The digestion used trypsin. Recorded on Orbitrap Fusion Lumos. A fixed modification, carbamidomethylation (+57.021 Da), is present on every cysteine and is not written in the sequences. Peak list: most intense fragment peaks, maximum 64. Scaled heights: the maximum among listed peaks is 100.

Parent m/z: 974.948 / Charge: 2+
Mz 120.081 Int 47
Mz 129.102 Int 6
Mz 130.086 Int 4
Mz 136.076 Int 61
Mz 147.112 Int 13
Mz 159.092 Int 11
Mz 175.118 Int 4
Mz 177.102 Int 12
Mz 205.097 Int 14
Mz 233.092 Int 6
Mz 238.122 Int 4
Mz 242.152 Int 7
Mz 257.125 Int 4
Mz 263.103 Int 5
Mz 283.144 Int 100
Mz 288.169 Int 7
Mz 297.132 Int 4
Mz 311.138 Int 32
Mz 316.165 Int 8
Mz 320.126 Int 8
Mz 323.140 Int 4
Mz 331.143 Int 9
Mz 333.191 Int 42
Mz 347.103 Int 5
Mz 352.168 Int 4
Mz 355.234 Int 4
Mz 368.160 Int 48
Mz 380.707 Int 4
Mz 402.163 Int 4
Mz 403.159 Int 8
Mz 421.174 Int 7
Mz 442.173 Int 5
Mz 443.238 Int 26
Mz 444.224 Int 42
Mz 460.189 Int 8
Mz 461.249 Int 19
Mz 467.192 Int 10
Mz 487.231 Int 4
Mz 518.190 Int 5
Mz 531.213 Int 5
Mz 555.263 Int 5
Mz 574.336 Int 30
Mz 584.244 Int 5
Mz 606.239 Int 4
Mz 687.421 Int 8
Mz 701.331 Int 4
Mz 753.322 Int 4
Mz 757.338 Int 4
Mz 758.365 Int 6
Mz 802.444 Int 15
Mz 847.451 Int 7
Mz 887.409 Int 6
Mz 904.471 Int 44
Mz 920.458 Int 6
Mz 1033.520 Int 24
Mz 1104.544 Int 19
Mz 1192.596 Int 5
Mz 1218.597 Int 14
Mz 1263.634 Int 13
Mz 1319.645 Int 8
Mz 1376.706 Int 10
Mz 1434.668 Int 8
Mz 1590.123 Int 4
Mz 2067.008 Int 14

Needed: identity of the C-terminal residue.
Lysine (K)

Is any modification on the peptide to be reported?
Negative.

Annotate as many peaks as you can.
147.112 (y_1), 333.191 (y_2), 461.249 (y_3), 574.336 (y_4), 687.421 (y_5), 847.451 (y_6), 904.471 (y_7), 1033.520 (y_8), 1104.544 (y_9), 1218.597 (y_10), 1319.645 (y_11), 1434.668 (y_12), 311.138 (b_2), 368.160 (b_3), 129.102 (y_1-H2O), 130.086 (y_1-NH3), 316.165 (y_2-NH3), 443.238 (y_3-H2O), 444.224 (y_3-NH3), 283.144 (a_2), 177.102 (int(FG-CO)), 205.097 (int(FG)), 242.152 (int(LQ)), 263.103 (int(FD)), 320.126 (int(GFD)), 331.143 (int(GCI)), 347.103 (int(EGC)), 352.168 (int(FGF)), 355.234 (int(ILQ)), 402.163 (int(DTNA)), 421.174 (int(GFDT)), 460.189 (int(EGCI)), 467.192 (int(FGFD)), 120.081 (imm F), 136.076 (imm Y), 159.092 (imm W)

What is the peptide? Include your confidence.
{"YFGFDTNAEGCILQWK": 0.99}